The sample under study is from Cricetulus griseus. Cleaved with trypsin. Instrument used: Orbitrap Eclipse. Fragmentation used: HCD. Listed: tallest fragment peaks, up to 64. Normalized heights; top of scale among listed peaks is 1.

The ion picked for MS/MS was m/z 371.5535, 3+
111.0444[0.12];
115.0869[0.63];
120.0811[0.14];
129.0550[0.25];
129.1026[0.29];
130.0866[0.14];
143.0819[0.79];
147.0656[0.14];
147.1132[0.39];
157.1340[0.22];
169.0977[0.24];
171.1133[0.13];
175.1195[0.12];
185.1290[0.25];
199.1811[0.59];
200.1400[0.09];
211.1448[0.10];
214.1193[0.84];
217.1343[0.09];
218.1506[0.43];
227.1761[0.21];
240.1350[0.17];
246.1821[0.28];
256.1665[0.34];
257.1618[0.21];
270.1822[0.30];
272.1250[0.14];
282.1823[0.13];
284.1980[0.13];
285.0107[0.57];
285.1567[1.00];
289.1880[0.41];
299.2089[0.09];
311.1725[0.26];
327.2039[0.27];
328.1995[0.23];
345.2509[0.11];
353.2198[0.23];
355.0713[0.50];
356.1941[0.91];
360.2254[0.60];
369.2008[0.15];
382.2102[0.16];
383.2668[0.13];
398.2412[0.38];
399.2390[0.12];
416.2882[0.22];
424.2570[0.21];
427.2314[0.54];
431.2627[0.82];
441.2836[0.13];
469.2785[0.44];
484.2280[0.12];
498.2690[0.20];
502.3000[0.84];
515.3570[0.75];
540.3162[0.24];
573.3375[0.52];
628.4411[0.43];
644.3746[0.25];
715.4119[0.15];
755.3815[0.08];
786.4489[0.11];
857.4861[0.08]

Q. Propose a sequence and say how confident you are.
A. {"AAIAAAAAAAAAAK": "99%"}

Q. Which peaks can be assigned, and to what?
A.
y1 147.1132
y2 218.1506
y3 289.1880
y4 360.2254
y5 431.2627
y6 502.3000
y7 573.3375
y8 644.3746
y9 715.4119
y10 786.4489
y11 857.4861
b2 143.0819
b3 256.1665
b4 327.2039
b5 398.2412
b6 469.2785
b7 540.3162
y1-H2O 129.1026
y1-NH3 130.0866
y2-H2O 200.1400
a2 115.0869
a4 299.2089
a6 441.2836
int(AAA) 214.1193
int(AAAA) 285.1567
Likely also present: ILVAVVK (2+, m/z 371.27): b2 227.1761, y2 246.1821, y3 345.2509, y4 416.2882, y5 515.3570, y6 628.4411